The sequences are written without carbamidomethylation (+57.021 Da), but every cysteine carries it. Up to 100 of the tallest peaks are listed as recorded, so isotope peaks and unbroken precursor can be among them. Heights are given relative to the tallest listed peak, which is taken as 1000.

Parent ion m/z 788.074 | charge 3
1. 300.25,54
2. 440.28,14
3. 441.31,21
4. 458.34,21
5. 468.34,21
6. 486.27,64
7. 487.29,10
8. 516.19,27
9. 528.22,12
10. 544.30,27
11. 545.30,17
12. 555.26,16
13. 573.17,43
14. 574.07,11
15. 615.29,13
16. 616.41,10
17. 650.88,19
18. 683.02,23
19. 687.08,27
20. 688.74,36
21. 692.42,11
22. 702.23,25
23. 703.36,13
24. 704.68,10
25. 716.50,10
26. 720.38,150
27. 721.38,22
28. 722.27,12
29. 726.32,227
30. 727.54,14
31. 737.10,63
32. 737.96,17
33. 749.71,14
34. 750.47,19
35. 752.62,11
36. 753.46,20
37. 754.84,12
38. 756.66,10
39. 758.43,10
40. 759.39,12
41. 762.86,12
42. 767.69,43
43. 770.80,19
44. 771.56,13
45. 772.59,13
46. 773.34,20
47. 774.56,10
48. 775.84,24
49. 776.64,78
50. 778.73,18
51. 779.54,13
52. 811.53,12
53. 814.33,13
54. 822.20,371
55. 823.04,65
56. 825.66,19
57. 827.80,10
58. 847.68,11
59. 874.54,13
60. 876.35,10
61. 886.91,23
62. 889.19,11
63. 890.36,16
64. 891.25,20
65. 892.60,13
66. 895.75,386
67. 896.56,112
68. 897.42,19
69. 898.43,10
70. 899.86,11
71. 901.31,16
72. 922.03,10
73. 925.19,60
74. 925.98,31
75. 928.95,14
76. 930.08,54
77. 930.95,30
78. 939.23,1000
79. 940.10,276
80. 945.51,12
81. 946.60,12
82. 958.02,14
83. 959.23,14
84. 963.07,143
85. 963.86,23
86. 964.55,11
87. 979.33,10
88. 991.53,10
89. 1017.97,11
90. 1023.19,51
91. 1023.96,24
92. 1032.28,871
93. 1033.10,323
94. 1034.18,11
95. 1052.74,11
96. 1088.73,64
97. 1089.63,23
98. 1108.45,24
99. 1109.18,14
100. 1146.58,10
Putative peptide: ADIWSFGITAIELATGTAPYHK
Estimated confidence: near certain
PTMs: none | Chemical formula: C110H164N26O32 | Calculated monoisotopic mass: 2361.2005 Da | Explained intensity: 61% | Bonds covered: 7 of 21 | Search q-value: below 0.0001
Ions assigned: b3 (300.25) | b4-H2O (468.34) | b4 (486.27) | b4 iso1 (487.29) | y4 (544.30) | b5 (573.17) | b5 iso1 (574.07) | b6 (720.38) | b6 iso1 (721.38) | y20^3 (726.32) | y14^2 (737.10) | y16^2 (822.20) | y17^2 (895.75) | y18-H2O^2 (930.08) | y18^2 (939.23) | y19-H2O^2 (1023.19) | y19^2 (1032.28) | y20^2 (1088.73)

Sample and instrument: The sample material stems from Magallana gigas. The sample: material: gill mitochondria; extract: phosphoprotein-enriched mitochondrial proteins. Proteins were cut into peptides with trypsin. Low-resolution MS/MS; allow 0.5 m/z on fragment masses.